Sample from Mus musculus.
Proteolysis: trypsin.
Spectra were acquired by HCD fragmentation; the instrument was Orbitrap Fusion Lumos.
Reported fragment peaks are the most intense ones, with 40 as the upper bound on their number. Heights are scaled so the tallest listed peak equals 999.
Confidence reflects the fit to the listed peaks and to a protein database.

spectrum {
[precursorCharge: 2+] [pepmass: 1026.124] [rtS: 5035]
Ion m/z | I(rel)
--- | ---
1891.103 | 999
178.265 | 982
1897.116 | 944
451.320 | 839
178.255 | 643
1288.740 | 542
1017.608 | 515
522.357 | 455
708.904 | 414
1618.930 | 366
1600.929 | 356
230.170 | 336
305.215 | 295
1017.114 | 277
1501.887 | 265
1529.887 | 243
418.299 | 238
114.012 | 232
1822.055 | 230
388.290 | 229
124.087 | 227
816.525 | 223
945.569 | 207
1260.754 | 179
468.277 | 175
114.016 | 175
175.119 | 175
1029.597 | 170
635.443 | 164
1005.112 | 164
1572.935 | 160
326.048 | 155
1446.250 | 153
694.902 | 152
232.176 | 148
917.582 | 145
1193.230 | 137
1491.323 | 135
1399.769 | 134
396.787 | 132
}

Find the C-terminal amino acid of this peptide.
Lysine, written K.

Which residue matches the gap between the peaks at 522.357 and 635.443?
The observed gap, 113.086, agrees with the residue mass of leucine or isoleucine (L/I), 113.084.

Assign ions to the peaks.
ion	m/z
intact tag	305.22
b1+	418.30
y1+	451.32
y2+	522.36
y3+	635.44
b9++	708.90
b4+	816.53
b5+	945.57
parent-H2O++	1017.11
parent-NH3++	1017.61
b6-NH3+	1029.60
a8+	1260.75
b8+	1288.74
b9-NH3+	1399.77
a10+	1501.89
b10+	1529.89
a11+	1572.94
b11+	1600.93

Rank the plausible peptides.
[TMTpro]-IRLEETLEQLAK[TMTpro], 99%

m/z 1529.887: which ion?
The ion b10+ accounts for m/z 1529.887: the first 10 residues (IRLEETLEQL), charge 1+.

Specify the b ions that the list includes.
b1, b4, b5, b8, b9, b10 and b11.

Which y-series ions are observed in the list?
y1, y2 and y3.

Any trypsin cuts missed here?
Cleavage was missed after R2, for a total of 1.